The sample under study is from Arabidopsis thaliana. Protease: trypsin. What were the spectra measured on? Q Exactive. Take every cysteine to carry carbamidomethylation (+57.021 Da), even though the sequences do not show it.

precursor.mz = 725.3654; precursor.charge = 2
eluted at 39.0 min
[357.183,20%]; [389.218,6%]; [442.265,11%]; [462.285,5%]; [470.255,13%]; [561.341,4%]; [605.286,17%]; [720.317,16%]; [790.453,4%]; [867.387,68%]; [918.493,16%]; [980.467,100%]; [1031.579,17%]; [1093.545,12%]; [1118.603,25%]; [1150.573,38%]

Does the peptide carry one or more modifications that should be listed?
No, none.

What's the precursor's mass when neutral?
(m/z − 1.00728) × 2 = 1448.716 Da.

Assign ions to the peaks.
357.183 [b4] | 389.218 [y3] | 442.265 [a5] | 470.255 [b5] | 605.286 [y5] | 720.317 [y6] | 867.387 [y7] | 980.467 [y8] | 1093.545 [y9] | 1150.573 [y10]

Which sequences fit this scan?
ADLGIIFDTDVDR (firm)

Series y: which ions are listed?
y3, y5, y6, y7, y8, y9 and y10.

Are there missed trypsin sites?
No missed sites.

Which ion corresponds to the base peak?
m/z: 980.467 | Ion: y8 | Description: the last 8 residues (IFDTDVDR), charge 1+

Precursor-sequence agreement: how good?
Computed m/z 725.3646, giving +1.1 ppm error.